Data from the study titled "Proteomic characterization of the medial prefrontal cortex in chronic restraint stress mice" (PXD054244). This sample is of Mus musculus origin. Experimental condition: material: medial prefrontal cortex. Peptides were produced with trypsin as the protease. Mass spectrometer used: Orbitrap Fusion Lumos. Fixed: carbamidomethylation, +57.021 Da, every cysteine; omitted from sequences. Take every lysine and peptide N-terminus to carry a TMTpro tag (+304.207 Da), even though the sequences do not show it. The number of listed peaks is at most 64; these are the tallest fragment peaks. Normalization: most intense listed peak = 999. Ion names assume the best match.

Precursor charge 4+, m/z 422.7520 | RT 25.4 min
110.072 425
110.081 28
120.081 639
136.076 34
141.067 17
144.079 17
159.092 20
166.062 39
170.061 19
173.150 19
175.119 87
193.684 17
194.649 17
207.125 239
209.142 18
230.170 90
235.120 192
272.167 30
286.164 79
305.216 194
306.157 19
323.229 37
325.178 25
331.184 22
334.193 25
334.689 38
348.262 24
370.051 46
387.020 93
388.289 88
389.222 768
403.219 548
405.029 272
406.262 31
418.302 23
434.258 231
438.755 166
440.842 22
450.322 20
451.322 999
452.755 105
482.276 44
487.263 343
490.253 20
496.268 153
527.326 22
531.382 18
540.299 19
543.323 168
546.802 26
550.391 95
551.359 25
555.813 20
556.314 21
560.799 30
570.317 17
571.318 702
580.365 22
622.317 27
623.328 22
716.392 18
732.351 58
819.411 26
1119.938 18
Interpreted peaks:
451.322 y1
571.318 b2
120.081 immonium F
403.219 b4²⁺
110.072 immonium H
487.263 b6-H2O²⁺
207.125 int. HP-CO
434.258 b1
305.216 intact tag
235.120 int. HP
543.323 a2
496.268 b6²⁺
452.755 b5²⁺
550.391 y2
286.164 b2²⁺
334.689 b3²⁺
406.262 a1
560.799 b7-H2O²⁺
331.184 b6³⁺
Peptide: EHPHVSFVK (99%)
Modifications: only the fixed ones
Precursor mass error: +5.1 ppm
Bond coverage: 8 of 8
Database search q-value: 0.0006
Residues the ladder does not order: none